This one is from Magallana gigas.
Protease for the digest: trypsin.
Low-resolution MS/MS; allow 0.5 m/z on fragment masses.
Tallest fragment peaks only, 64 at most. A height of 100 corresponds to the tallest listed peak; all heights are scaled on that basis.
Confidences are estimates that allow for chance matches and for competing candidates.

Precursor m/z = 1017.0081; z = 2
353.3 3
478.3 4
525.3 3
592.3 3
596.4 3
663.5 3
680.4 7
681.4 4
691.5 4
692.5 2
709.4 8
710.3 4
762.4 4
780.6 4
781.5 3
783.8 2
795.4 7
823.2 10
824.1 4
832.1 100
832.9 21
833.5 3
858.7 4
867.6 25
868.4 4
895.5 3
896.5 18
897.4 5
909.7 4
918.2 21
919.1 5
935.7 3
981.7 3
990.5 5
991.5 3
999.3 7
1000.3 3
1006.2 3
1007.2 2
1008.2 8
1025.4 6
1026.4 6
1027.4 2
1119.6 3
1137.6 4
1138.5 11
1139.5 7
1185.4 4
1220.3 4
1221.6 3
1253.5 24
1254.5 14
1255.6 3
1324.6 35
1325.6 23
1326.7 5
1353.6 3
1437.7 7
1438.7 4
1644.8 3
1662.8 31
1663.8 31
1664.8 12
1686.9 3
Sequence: VVTAPQIADLETDSDMTVK
Probability: 99%
Modified residues: none
Calculated monoisotopic mass: 2032.0034 Da
Error: -0.9 ppm
Intensity explained: 76%
Bonds covered: 13 of 18
Precursor neutral mass: 2032.002 Da
Order taken from the database: P5-Q6, S14-D15, T17-K19
Peaks accounted for:
| m/z | ion |
|---|---|
| 832.1 | y15^2+ |
| 1324.6 | y12 |
| 1663.8 | y15 isotope |
| 1662.8 | y15 |
| 867.6 | y16^2+ |
| 1253.5 | y11 |
| 1325.6 | y12 isotope |
| 918.2 | y17^2+ |
| 896.5 | y8 |
| 1254.5 | y11 isotope |
| 1138.5 | y10 |
| 1008.2 | p-H2O^2+ |
| 709.4 | b7 |
| 1437.7 | y13 |
| 795.4 | y7 |
| 680.4 | y6 |
| 1139.5 | y10 isotope |
| 1025.4 | y9 |
| 990.5 | b10-H2O |
| 897.4 | y8 isotope |
| 1438.7 | y13 isotope |
| 762.4 | b8-H2O |
| 691.5 | b7-H2O |
| 710.3 | b7 isotope |
| 780.6 | b8 |
| 1137.6 | b11 |
| 478.3 | y4 |
| 353.3 | b4-H2O |
| 1686.9 | b16 |
| 1119.6 | b11-H2O |
| 895.5 | b9 |
| 1221.6 | b12-NH3 |
| 596.4 | b6 |
| 1644.8 | y15-H2O |
| 1353.6 | b13 |